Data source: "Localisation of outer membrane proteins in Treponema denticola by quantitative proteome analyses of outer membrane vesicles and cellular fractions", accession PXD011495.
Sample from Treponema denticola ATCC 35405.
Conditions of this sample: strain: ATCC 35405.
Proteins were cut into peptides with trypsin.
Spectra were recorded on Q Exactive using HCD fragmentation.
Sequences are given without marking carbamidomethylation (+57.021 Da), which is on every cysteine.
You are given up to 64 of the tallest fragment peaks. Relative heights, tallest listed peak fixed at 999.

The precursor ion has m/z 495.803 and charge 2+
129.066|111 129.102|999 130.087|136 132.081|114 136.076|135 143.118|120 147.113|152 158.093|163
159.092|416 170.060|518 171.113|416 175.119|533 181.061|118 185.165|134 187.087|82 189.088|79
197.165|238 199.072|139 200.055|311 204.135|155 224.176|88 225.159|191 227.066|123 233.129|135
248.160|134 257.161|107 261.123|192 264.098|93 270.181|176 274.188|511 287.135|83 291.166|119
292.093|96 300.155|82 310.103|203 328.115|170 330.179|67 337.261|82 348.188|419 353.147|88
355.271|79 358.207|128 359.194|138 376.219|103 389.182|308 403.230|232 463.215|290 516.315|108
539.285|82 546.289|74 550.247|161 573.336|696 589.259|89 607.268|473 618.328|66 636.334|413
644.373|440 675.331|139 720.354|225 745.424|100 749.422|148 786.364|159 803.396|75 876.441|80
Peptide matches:
1) KLLPYQTK (prob. 0.99)
Molecular formula: C47H79N11O12 | Cleavages seen: 6 of 7 | Protein: Pyruvate, phosphate dikinase (ppdK, Q73MK7) | Protein positions: 611-618 | Residues whose order the peaks leave open: K1-L2
Peak labels:
| m/z | ion |
|---|---|
| 129.102 | y1-H2O |
| 130.087 | y1-NH3 |
| 136.076 | Imm-Y |
| 147.113 | y1 |
| 224.176 | b2-H2O |
| 225.159 | b2-NH3 |
| 248.160 | y2 |
| 337.261 | b3-H2O |
| 355.271 | b3 |
| 358.207 | y3-H2O |
| 359.194 | y3-NH3 |
| 376.219 | y3 |
| 539.285 | y4 |
| 618.328 | y5-H2O |
| 636.334 | y5 |
| 749.422 | y6 |